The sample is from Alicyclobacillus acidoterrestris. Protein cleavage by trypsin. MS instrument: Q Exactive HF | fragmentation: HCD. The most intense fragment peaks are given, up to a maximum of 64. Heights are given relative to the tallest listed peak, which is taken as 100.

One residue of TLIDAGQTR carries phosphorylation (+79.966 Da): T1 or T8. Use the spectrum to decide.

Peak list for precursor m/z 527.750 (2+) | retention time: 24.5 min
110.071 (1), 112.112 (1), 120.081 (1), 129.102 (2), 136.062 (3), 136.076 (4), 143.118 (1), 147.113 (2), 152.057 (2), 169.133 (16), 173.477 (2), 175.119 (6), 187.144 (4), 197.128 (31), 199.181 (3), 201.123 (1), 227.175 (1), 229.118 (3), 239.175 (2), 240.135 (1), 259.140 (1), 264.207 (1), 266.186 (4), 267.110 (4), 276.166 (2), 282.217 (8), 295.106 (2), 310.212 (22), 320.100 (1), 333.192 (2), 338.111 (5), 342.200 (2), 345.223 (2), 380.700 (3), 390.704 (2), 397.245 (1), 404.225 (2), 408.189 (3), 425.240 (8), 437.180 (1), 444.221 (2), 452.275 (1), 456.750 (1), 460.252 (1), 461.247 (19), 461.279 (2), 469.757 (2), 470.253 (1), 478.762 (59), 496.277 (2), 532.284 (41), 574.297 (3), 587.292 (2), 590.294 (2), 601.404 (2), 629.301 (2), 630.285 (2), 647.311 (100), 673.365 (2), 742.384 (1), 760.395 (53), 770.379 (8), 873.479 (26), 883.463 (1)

T1 carries the modification: T(+79.97)LIDAGQTR. Evidence: y5 at 532.284, y6 at 647.311 and y7 at 760.395. Fits T1. Does not fit T8.

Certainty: 0.99
Labelled peaks:
mz,ion
175.119,y1
276.166,y2
404.225,y3
461.247,y4
532.284,y5
647.311,y6
760.395,y7
380.700,y7(2+)
873.479,y8
295.106,b2
408.189,b3
259.140,y2-17
444.221,y4-17
629.301,y6-18
630.285,y6-17
742.384,y7-18
197.128,b2-98
310.212,b3-98
425.240,b4-98
496.277,b5-98
267.110,a2
478.762,prec-98(2+)
199.181,int LI-28
201.123,int ID-28
227.175,int LI
229.118,int ID
342.200,int LID